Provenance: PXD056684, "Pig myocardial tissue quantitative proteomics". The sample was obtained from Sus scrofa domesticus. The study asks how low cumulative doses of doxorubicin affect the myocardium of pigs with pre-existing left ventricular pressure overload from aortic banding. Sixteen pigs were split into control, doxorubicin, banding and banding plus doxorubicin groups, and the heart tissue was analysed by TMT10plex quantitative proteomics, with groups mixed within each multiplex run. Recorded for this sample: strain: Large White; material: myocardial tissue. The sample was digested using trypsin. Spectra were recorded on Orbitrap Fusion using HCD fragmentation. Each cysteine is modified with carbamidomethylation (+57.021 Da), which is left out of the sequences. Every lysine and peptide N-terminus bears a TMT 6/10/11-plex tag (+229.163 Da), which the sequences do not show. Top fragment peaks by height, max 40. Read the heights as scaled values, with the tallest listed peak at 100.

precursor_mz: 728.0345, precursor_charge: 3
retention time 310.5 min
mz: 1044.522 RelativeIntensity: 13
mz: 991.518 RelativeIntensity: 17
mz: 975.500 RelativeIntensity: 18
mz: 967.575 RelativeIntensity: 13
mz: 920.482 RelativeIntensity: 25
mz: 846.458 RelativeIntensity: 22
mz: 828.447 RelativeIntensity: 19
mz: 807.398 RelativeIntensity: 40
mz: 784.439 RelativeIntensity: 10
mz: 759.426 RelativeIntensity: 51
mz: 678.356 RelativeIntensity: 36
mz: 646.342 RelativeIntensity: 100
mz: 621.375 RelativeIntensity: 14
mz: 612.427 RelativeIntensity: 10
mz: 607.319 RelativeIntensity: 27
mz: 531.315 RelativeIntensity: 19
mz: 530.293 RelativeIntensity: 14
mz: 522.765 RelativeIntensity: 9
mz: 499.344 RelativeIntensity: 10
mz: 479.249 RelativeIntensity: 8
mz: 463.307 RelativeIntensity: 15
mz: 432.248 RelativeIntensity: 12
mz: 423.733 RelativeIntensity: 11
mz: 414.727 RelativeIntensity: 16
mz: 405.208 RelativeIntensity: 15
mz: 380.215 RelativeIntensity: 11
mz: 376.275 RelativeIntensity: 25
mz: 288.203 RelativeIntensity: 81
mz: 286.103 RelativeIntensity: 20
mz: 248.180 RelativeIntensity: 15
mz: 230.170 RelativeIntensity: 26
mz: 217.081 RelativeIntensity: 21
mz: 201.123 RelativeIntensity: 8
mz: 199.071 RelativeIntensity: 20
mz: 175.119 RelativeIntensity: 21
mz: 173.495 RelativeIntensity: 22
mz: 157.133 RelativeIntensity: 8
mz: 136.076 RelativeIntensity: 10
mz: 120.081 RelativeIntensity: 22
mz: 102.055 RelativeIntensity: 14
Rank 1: MAVDISESEAIEAGFDLR
How sure: 0.99
PTMs: only the fixed ones; Molecular formula: C91[13C]4H153N22[15N]O33S; Theoretical neutral mass: 2181.0826 Da; Mass error: -0.4 ppm; Intensity explained: 70%; Bonds covered: 13 of 17; Order not fixed by the main ion series: M1-A2, S8-E9, G14-D16
Labelled peaks:
mz: 1044.522 RelativeIntensity: 13 assignment: b8-H2O+
mz: 991.518 RelativeIntensity: 17 assignment: y9+
mz: 975.500 RelativeIntensity: 18 assignment: b7+
mz: 967.575 RelativeIntensity: 13 assignment: n/a
mz: 920.482 RelativeIntensity: 25 assignment: y8+
mz: 846.458 RelativeIntensity: 22 assignment: b6+
mz: 828.447 RelativeIntensity: 19 assignment: b6-H2O+
mz: 807.398 RelativeIntensity: 40 assignment: y7+
mz: 784.439 RelativeIntensity: 10 assignment: n/a
mz: 759.426 RelativeIntensity: 51 assignment: b5+
mz: 678.356 RelativeIntensity: 36 assignment: y6+
mz: 646.342 RelativeIntensity: 100 assignment: b4+
mz: 621.375 RelativeIntensity: 14 assignment: n/a
mz: 612.427 RelativeIntensity: 10 assignment: n/a
mz: 607.319 RelativeIntensity: 27 assignment: y5+
mz: 531.315 RelativeIntensity: 19 assignment: b3+
mz: 530.293 RelativeIntensity: 14 assignment: n/a
mz: 522.765 RelativeIntensity: 9 assignment: n/a
mz: 499.344 RelativeIntensity: 10 assignment: n/a
mz: 479.249 RelativeIntensity: 8 assignment: n/a
mz: 463.307 RelativeIntensity: 15 assignment: n/a
mz: 432.248 RelativeIntensity: 12 assignment: b2+
mz: 423.733 RelativeIntensity: 11 assignment: n/a
mz: 414.727 RelativeIntensity: 16 assignment: n/a
mz: 405.208 RelativeIntensity: 15 assignment: n/a
mz: 380.215 RelativeIntensity: 11 assignment: n/a
mz: 376.275 RelativeIntensity: 25 assignment: n/a
mz: 288.203 RelativeIntensity: 81 assignment: y2+
mz: 286.103 RelativeIntensity: 20 assignment: n/a
mz: 248.180 RelativeIntensity: 15 assignment: n/a
mz: 230.170 RelativeIntensity: 26 assignment: cleaved tag
mz: 217.081 RelativeIntensity: 21 assignment: int SE
mz: 201.123 RelativeIntensity: 8 assignment: int IS
mz: 199.071 RelativeIntensity: 20 assignment: int SE-H2O
mz: 175.119 RelativeIntensity: 21 assignment: y1+
mz: 173.495 RelativeIntensity: 22 assignment: n/a
mz: 157.133 RelativeIntensity: 8 assignment: n/a
mz: 136.076 RelativeIntensity: 10 assignment: n/a
mz: 120.081 RelativeIntensity: 22 assignment: immonium F
mz: 102.055 RelativeIntensity: 14 assignment: immonium E